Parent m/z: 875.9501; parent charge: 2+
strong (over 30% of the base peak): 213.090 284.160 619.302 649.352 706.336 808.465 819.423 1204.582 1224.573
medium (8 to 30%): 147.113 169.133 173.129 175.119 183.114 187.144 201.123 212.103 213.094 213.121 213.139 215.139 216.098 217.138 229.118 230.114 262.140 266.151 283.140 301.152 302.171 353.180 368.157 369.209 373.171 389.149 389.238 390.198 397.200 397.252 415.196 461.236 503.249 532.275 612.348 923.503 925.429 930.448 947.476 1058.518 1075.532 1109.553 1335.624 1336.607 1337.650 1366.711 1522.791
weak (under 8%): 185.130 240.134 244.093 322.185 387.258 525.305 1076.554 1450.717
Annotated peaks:
y1 +K	147.113
y3 +LH	397.252
y4 +Q	525.305
y5 +S	612.348
y7 +PV	808.465
y8 +D	923.503
y10 +AD	1109.553
y11 +D	1224.573
y12 +L	1337.650
b2 +QT	230.114
b3 +A	301.152
b2-H2O	212.103
b2-NH3	213.090
b3-H2O	283.140
b9-H2O	925.429
b14-NH3	1450.717
PVS-H2O internal	266.151
PVS internal	284.160
Matches:
1. QTALLDADDPVSQLHK: 0.99
PTMs: none; Molecular formula: C75H123N21O27; Matched intensity: 33%; Protein's organism: Homo sapiens; Observed mass: 1749.886 Da; Order not fixed by the main ion series: Q1-T2, A7-D8, P10-V11, L14-H15

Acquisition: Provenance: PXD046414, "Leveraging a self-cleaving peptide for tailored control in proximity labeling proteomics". Species of origin: Homo sapiens. Experimental condition: material: cells; extract: streptavidin pull-down of biotinylated proteins. Peptides were generated by digestion with trypsin. Analysis was carried out on Q Exactive HF. The software merged each recognised isotope cluster into one peak at charge 1.